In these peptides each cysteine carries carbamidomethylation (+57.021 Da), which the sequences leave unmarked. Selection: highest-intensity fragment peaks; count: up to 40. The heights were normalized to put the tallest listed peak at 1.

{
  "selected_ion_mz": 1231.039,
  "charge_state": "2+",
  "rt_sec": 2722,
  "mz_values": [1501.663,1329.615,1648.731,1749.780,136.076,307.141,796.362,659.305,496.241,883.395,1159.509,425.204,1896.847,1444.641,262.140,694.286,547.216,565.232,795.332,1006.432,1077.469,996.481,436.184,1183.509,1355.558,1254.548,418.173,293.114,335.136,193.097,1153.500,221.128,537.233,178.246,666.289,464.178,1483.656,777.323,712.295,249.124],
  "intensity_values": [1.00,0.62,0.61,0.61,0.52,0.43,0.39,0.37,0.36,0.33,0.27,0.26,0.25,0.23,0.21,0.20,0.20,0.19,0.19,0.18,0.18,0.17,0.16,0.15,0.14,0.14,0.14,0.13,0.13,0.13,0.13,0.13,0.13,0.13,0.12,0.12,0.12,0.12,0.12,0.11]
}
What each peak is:
  262.140 y2+
  425.204 y3+
  496.241 y4+
  659.305 y5+
  796.362 y6+
  883.395 y7+
  996.481 y8+
  1159.509 y9+
  1329.615 y11+
  1444.641 y12+
  1501.663 y13+
  1648.731 y14+
  1749.780 y15+
  1896.847 y16+
  335.136 b4+
  464.178 b5+
  712.295 b7+
  1483.656 y13-H2O+
  547.216 b6-H2O+
  694.286 b7-H2O+
  795.332 b8-H2O+
  307.141 a4+
  436.184 a5+
  221.128 internal-TF-CO
  249.124 internal-TF
  293.114 internal-YE
  136.076 Imm-Y
Rank 1: GGGYETFTFGDGLM[+31.9898]LSHYAYDK [90%]
Mods: dioxidation on M14; Elemental formula: C111H153N25O37S; Theoretical neutral mass: 2460.0580 Da; Intensity explained: 82%; Backbone bonds with an ion: 16 of 21; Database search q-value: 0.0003

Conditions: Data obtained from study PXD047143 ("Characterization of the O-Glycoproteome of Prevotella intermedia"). The sample analysed here came from Prevotella intermedia ATCC 25611 = DSM 20706. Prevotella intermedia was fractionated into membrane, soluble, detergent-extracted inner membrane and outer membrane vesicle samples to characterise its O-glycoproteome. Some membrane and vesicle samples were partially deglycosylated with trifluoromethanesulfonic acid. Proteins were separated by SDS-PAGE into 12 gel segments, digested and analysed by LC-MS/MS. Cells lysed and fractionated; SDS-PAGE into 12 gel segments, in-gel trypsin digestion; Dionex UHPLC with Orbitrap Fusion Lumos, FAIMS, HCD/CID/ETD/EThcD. Conditions of this sample: strain: ATCC 25611. Peptides were produced with trypsin as the protease. The instrument used was Orbitrap Fusion Lumos.